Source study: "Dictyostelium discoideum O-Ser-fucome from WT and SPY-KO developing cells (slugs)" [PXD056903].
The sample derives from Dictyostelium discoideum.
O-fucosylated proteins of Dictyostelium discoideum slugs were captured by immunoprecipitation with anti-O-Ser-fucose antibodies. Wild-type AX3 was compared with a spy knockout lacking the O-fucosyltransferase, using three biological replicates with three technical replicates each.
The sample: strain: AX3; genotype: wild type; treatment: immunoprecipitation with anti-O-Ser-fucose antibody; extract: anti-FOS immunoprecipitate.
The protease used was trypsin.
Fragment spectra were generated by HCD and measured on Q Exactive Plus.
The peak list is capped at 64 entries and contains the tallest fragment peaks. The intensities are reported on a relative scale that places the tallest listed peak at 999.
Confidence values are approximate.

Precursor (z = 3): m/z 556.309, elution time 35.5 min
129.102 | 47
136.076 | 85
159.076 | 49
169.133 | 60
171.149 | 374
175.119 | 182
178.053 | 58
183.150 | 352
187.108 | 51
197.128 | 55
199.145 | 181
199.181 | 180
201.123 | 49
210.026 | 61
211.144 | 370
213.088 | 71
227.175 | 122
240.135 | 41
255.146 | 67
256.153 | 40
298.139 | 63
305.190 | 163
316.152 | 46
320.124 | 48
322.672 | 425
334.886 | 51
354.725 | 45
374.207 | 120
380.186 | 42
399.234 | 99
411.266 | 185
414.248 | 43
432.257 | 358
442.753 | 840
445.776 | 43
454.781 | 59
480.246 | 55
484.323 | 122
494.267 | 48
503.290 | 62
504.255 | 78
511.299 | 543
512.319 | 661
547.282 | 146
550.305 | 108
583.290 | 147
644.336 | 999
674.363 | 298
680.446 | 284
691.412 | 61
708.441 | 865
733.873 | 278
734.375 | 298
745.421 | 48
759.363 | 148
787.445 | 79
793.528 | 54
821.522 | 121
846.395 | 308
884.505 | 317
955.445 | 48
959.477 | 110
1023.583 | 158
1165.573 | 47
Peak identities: 159.076 = int AS; 169.133 = int PV-CO; 175.119 = y1; 183.150 = int LP-CO; 187.108 = int SV; 197.128 = int PV; 199.181 = int IL-CO; 201.123 = int LS; 211.144 = int LP; 213.088 = int DP; 227.175 = int IL; 298.139 = int LSD-H2O; 305.190 = b5++; 316.152 = int LSD; 322.672 = y6++; 354.725 = b6++; 380.186 = y7++; 399.234 = b3; 411.266 = b7++; 414.248 = y4-H2O; 432.257 = y4; 445.776 = b8-H2O++; 454.781 = b8++; 480.246 = y9++; 484.323 = a4; 503.290 = b9-H2O++; 512.319 = b4; 547.282 = y5; 550.305 = p-H2O+++; 644.336 = y6; 680.446 = a6; 691.412 = b6-NH3; 708.441 = b6; 759.363 = y7; 793.528 = a7; 821.522 = b7; 846.395 = y8; 959.477 = y9; 1023.583 = b9
Peptide call: REILPVLSDPDASVR
Confidence in the match: 99%
Also possible: none in contention
Elemental formula: C72H123N21O24
Bonds covered: 10 of 14
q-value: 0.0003
Source protein: Transportin (tnpo, Q55CQ7)
Location: 91-105
Order not shown by the fragments: R1-I3, A12-V14